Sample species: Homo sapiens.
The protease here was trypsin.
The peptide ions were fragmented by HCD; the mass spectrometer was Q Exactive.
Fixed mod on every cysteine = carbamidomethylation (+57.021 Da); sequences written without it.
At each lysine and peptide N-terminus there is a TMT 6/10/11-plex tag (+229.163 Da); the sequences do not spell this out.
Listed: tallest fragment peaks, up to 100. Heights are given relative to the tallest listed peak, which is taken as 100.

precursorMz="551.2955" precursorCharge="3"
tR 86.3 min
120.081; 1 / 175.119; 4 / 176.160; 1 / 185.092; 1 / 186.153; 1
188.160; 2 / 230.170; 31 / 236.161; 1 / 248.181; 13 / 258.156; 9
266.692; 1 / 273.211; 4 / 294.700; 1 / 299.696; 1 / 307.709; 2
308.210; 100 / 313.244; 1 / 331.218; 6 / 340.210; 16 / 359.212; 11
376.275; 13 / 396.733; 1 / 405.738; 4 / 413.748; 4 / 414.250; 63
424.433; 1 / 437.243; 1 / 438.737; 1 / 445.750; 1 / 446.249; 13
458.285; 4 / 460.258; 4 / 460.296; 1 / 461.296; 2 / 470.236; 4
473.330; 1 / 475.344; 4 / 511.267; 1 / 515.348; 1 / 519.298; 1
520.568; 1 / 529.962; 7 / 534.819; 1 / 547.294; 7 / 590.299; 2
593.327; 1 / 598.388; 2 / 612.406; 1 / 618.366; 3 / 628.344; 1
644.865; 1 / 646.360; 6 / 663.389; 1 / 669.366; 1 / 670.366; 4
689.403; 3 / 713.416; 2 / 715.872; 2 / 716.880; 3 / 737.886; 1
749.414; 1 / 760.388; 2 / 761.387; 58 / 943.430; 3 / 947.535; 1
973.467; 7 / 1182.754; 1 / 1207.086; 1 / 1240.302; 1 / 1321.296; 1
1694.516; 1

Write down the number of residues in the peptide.
The peptide is 10 residues long.

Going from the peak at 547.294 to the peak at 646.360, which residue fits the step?
Difference 99.066, in line with valine (V) (residue mass 99.068).

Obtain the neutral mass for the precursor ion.
The neutral mass is 1650.865 Da, from (m/z − 1.00728) × 3.

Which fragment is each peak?
376.28 y1 +K | 266.69 y2^2+ +R | 340.21 y3^2+ +M[Oxidation] | 446.25 y5^2+ +PD | 359.21 b1 +E | 460.26 b2 +T | 547.29 b3 +S | 646.36 b4 +V | 761.39 b5 +D | 973.47 b7 +PD | 515.35 y2-NH3 | 308.21 y3-CH4SO^2+ | 414.25 y5-CH4SO^2+ | 437.24 y5-H2O^2+ | 628.34 b4-H2O | 331.22 a1 | 519.30 a3 | 618.37 a4 | 529.96 precursor-CH4SO^3+ | 230.17 intact tag

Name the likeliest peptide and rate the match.
ETSVDPDM[Oxidation]RK
Certainty: 99%

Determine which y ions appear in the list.
y1, y2, y3 and y5.